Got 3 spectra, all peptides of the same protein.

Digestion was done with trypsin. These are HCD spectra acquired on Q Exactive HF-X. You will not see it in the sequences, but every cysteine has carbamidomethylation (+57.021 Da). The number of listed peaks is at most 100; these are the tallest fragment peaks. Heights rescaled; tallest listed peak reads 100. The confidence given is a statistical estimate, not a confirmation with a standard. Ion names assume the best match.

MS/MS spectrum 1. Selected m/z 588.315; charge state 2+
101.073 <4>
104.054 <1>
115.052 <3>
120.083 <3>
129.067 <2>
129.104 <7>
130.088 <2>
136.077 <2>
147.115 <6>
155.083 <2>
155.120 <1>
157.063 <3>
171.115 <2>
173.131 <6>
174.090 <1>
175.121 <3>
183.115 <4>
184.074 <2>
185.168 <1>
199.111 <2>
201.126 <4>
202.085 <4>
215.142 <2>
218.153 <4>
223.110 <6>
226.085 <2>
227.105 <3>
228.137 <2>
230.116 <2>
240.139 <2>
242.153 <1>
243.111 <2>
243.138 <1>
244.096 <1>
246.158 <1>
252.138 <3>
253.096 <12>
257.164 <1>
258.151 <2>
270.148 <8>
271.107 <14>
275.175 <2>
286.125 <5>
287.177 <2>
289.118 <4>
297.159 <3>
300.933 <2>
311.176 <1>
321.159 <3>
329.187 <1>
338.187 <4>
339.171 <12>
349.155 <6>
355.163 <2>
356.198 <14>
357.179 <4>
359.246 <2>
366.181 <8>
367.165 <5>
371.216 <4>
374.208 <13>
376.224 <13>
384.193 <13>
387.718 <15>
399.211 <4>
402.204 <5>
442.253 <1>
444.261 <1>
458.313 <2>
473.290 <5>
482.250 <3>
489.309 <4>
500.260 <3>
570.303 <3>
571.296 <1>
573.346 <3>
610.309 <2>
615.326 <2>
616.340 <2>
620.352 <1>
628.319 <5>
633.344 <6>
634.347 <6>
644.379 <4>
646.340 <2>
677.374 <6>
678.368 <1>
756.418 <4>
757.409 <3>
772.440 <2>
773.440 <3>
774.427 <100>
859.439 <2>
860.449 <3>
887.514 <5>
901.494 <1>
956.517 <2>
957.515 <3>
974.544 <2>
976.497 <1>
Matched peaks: 147.115 [y1], 275.175 [y2], 376.224 [y3], 489.309 [y4], 620.352 [y5], 677.374 [y6], 774.427 [y7], 387.718 [y7++], 887.514 [y8], 444.261 [y8++], 974.544 [y9], 115.052 [b2], 202.085 [b3], 289.118 [b4], 402.204 [b5], 129.104 [y1-H2O], 130.088 [y1-NH3], 257.164 [y2-H2O], 258.151 [y2-NH3], 756.418 [y7-H2O], 957.515 [y9-NH3], 184.074 [b3-H2O], 271.107 [b4-H2O], 384.193 [b5-H2O], 174.090 [a3], 374.208 [a5], 155.083 [int(PG)], 173.131 [int(SL-CO)], 183.115 [int(SL-H2O)], 201.126 [int(SL)], 215.142 [int(IT)], 230.116 [int(TQ)], 286.125 [int(PGM)], 399.211 [int(LPGM)], 500.260 [int(PGMIT)], 628.319 [int(PGMITQ)], 101.073 [immonium Q], 104.054 [immonium M]
Putative peptide: GGSSLPGMITQK
Estimated probability: 0.99
Could also be: -
Likely co-fragmented peptide: FRDLTPEQQADVIAR [z=3] - 175.121 [y1], 246.158 [y2], 359.246 [y3], 458.313 [y4], 573.346 [y5], 633.344 [b5], 644.379 [y6], 772.440 [y7], 859.439 [b7]

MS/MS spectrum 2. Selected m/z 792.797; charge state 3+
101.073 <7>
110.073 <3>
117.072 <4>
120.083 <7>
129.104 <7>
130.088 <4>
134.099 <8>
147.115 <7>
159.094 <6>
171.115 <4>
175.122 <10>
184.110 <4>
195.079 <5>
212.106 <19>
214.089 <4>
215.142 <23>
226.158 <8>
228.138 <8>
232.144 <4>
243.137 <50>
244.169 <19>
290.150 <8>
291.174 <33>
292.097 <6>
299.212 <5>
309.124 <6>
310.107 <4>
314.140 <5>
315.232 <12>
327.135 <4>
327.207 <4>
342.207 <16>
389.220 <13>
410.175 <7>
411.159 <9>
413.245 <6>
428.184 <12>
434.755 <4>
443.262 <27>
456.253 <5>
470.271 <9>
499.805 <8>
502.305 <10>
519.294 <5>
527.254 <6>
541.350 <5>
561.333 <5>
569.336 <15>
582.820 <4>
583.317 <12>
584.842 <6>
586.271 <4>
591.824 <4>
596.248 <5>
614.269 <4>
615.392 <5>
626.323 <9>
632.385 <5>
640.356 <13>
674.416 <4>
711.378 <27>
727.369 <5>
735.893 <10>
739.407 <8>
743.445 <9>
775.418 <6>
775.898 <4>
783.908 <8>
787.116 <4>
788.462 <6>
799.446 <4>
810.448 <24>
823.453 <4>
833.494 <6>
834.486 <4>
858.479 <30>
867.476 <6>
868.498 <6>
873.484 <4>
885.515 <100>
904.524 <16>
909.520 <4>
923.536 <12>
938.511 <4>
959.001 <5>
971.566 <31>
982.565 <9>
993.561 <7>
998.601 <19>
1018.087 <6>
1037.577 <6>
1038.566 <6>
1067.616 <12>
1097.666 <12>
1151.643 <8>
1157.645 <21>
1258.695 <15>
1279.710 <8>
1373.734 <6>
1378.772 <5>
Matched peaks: 147.115 [y1], 561.333 [y5], 674.416 [y6], 788.462 [y7], 885.515 [y8], 443.262 [y8++], 998.601 [y9], 499.805 [y9++], 1097.666 [y10], 904.524 [y16++], 982.565 [y18++], 1018.087 [y19++], 1067.616 [y20++], 243.137 [b2], 342.207 [b3], 413.245 [b4], 470.271 [b5], 569.336 [b6], 909.520 [b9], 1038.566 [b10], 1151.643 [b11], 1279.710 [b12], 640.356 [b12++], 1378.772 [b13], 129.104 [y1-H2O], 130.088 [y1-NH3], 215.142 [a2], 787.116 [precursor-NH3+++], 228.138 [int(VAG)], 327.207 [int(VAGV)], 527.254 [int(PNLSD)], 583.317 [int(PKDEL)], 626.323 [int(PNLSDV)], 711.378 [int(PKDELQ)], 101.073 [immonium Q]
Putative peptide: LEVAGVPKDELQVLPNLSDVIK
Estimated probability: 0.99
Could also be: -
Likely co-fragmented peptide: NPDTWIDQIIVDR [z=2] - 175.122 [y1], 212.106 [b2], 290.150 [y2], 327.135 [b3], 389.220 [y3], 428.184 [b4], 502.305 [y4], 614.269 [b5], 615.392 [y5], 743.445 [y6], 858.479 [y7], 971.566 [y8], 1157.645 [y9], 1258.695 [y10]

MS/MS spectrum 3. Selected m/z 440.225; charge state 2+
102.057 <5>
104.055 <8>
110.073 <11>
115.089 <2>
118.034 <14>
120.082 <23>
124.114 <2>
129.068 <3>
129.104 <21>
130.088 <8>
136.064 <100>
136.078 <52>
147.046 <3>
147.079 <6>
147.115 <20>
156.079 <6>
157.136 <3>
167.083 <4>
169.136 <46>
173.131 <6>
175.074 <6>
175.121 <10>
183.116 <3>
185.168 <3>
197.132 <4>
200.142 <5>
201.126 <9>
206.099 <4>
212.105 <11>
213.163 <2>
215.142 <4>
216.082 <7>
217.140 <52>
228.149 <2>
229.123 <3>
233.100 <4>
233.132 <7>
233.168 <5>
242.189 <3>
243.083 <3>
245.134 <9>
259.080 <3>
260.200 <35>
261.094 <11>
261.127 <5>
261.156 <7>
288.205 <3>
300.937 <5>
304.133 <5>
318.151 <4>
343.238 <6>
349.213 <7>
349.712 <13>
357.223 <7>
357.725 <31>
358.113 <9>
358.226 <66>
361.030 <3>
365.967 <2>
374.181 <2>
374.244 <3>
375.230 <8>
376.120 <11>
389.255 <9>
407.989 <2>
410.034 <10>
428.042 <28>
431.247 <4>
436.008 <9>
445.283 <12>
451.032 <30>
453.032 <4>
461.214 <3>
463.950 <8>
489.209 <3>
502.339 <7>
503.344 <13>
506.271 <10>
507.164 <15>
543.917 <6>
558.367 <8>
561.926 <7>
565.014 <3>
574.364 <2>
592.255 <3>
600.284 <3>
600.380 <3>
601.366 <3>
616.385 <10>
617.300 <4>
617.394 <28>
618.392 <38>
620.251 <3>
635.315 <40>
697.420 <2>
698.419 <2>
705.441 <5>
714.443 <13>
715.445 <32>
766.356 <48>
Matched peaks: 147.115 [y1], 260.200 [y2], 375.230 [y3], 506.271 [y4], 635.315 [y5], 766.356 [y6], 245.134 [b2], 374.181 [b3], 620.251 [b5], 129.104 [y1-H2O], 130.088 [y1-NH3], 242.189 [y2-H2O], 357.223 [y3-H2O], 617.300 [y5-H2O], 217.140 [a2], 592.255 [a5], 358.113 [int(EMD-H2O)], 376.120 [int(EMD)], 489.209 [int(EMDI)], 507.164 [int(MEMD)], 102.057 [immonium E], 104.055 [immonium M]
Putative peptide: IMEMDIK
Estimated probability: 0.99
Could also be: -

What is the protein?
Lipid II isoglutaminyl synthase (glutamine-hydrolyzing) subunit MurT (murT, A0AAW9K1L7, Carnobacterium maltaromaticum).

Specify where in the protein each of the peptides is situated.
GGSSLPGMITQK (25-36), IMEMDIK (370-376), LEVAGVPKDELQVLPNLSDVIK (392-413).

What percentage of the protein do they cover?
The sequence coverage is 41 of 449 residues, equal to 9%.